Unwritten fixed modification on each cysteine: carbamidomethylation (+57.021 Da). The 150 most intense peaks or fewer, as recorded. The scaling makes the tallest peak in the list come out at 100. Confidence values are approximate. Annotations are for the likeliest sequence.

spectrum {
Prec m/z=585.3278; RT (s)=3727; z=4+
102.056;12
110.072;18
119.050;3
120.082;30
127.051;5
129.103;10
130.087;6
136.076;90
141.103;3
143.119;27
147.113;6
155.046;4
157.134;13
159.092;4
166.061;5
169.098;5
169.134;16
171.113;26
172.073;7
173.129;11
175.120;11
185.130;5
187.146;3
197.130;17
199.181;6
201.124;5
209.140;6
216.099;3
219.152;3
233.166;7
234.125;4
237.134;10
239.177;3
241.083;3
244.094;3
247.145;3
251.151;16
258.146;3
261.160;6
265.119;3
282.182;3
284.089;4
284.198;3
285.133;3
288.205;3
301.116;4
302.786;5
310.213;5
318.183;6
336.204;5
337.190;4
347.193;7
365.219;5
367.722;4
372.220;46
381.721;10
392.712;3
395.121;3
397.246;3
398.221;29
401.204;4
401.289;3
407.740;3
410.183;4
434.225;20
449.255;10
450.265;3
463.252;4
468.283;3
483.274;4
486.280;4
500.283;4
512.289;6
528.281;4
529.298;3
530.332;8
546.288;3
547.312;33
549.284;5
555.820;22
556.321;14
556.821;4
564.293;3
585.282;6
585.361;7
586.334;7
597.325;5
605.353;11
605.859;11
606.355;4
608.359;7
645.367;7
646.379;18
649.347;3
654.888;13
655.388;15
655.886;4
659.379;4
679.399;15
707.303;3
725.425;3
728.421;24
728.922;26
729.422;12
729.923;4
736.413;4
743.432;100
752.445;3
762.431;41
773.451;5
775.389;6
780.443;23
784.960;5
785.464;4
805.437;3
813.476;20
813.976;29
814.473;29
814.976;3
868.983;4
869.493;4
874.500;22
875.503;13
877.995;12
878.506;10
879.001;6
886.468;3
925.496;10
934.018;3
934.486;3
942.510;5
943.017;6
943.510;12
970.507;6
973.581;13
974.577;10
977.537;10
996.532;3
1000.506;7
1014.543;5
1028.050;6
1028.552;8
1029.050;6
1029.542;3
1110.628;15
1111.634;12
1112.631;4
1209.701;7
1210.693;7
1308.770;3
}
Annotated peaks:
175.120: y1
288.205: y2
401.289: y3
530.332: y4
773.451: y6
874.500: y7
973.581: y8
1110.628: y9
555.820: y9^2
1209.701: y10
605.353: y10^2
1308.770: y11
654.888: y11^2
728.421: y12^2
784.960: y13^2
813.476: y14^2
877.995: y15^2
942.510: y16^2
1028.050: y18^2
171.113: b2
284.198: b3
547.312: y9-NH3^2
646.379: y11-NH3^2
868.983: y15-H2O^2
143.119: a2
301.116: GNE internal
318.183: GLF internal
336.204: VVH internal
483.274: FVVH internal
102.056: imm E
110.072: imm H
120.082: imm F
556.321: y9^2 iso1
556.821: y9^2 iso2
605.859: y10^2 iso1
606.355: y10^2 iso2
655.388: y11^2 iso1
655.886: y11^2 iso2
728.922: y12^2 iso1
729.422: y12^2 iso2
729.923: y12^2 iso3
785.464: y13^2 iso1
813.976: y14^2 iso1
814.473: y14^2 iso2
814.976: y14^2 iso3
875.503: y7 iso1
943.017: y16^2 iso1
974.577: y8 iso1
1028.552: y18^2 iso1
1029.050: y18^2 iso2
1111.634: y9 iso1
1112.631: y9 iso2
Likeliest peptide: VALGNEEGLFVVHVTKDEIIR
Match probability: 99%
Not ruled out: none found
Modified residues: none
Molecular formula: C105H172N28O32
Monoisotopic mass: 2337.2692 Da
Mass error: +5.5 ppm
Explained intensity: 42%
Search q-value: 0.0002
Protein match: Serine/threonine-protein kinase MRCK alpha (Cdc42bpa, O54874)
Residues: 1241-1261
Taxon: Rattus norvegicus

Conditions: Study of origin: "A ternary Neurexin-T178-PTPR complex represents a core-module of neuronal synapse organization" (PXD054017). Species listed for the study: Mus musculus and Rattus norvegicus. Proteolytic enzyme: trypsin. Acquired with HCD fragmentation.